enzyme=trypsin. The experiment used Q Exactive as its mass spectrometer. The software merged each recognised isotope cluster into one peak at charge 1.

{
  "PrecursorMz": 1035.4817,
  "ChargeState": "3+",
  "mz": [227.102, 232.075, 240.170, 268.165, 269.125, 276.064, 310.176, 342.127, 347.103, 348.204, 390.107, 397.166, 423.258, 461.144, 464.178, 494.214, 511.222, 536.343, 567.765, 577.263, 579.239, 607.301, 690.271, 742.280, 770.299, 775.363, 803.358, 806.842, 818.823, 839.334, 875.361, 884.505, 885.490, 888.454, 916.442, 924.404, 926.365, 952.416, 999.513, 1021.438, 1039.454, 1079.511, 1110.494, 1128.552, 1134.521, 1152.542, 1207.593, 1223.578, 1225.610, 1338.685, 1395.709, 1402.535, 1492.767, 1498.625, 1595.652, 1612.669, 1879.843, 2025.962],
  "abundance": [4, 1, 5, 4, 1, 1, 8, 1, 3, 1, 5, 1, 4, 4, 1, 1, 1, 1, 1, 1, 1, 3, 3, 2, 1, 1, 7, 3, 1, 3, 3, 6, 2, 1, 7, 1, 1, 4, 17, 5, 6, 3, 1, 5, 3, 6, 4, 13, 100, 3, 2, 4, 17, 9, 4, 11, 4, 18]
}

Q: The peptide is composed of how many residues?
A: 27 residues.

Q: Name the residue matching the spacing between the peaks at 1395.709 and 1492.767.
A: gap=97.058; residue=proline (P); residue mass=97.053

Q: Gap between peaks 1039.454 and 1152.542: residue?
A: For a gap of 113.088, the match is leucine or isoleucine (L/I), with residue mass 113.084.

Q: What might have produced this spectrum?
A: LPHC(+57.02)VSEESLAC(+57.02)DNPGLPEN(+0.98)GYQILYK
ID confidence: 85%
Runners-up: LPHC(+57.02)VSEESLAC(+57.02)DNPGLPENGYQ(+0.98)ILYK, 15%

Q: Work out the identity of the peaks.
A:
227.102	int(PE)
232.075	int(AC(+57.02))
268.165	int(PGL)
269.125	int(NPG)
276.064	int(C(+57.02)D)
310.176	y2
342.127	int(PEN(+0.98))
347.103	int(AC(+57.02)D)
348.204	b3
390.107	int(C(+57.02)DN)
397.166	int(HC(+57.02)V)
423.258	y3
461.144	int(AC(+57.02)DN)
464.178	int(N(+0.98)GYQ)
494.214	int(PHC(+57.02)V)
511.222	b9-H2O 2+
536.343	y4
567.765	b10-H2O 2+
607.301	b5
690.271	int(PEN(+0.98)GYQ)
806.842	b14 2+
875.361	b16-NH3 2+
952.416	b8
999.513	y8
1021.438	b9-H2O
1039.454	b9
1128.552	y9
1134.521	b10-H2O
1152.542	b10
1207.593	y10-H2O
1223.578	b11
1225.610	y10
1338.685	y11
1395.709	y12
1492.767	y13
1498.625	b13
1595.652	b14-NH3
1612.669	b14
1879.843	b17

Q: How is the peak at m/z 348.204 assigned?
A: m/z 348.204 corresponds to b3, i.e. the first 3 residues (LPH), charge 1+.